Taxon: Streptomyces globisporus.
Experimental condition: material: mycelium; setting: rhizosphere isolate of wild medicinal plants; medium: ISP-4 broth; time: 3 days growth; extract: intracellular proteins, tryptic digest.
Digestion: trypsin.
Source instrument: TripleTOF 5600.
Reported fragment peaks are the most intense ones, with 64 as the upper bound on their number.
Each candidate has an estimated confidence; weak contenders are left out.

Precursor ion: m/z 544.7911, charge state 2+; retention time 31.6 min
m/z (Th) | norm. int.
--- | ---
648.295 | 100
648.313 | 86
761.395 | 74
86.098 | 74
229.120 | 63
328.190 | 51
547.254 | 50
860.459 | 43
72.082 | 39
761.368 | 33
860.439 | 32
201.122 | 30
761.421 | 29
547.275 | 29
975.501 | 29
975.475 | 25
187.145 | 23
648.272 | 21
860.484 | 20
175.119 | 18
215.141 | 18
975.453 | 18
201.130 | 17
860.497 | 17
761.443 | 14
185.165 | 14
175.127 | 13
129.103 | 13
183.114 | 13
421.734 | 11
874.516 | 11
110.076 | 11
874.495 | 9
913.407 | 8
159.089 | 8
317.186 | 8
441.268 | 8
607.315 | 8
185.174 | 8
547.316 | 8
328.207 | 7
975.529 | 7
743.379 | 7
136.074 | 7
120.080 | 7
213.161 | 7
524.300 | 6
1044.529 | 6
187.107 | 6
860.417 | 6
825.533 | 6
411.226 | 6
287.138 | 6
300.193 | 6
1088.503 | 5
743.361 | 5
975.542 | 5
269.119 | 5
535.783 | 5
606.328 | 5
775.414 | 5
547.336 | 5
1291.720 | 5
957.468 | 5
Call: LDVLTGWER, probability 0.99
Modified residues: none
Molecular formula: C49H77N13O15
Explained intensity: 55%
Bonds covered: 6 of 8
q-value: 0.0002
Species: Streptomyces globisporus
Observed mass: 1087.568 Da
Peak labels: 72.082 immonium V | 86.098 immonium L/I | 159.089 immonium W | 175.119 y_1 | 185.165 int. VL-CO | 187.145 int. LT-CO | 201.122 a_2 | 213.161 int. VL | 215.141 int. LT | 229.120 b_2 | 287.138 y_2-NH3 | 300.193 a_3 | 328.190 b_3 | 421.734 y_7-H2O^2 | 441.268 b_4 | 524.300 b_5-H2O | 535.783 precursor-H2O^2 | 547.254 y_4 | 648.313 y_5 | 743.379 y_6-H2O | 761.395 y_6 | 860.459 y_7 | 957.468 y_8-H2O | 975.501 y_8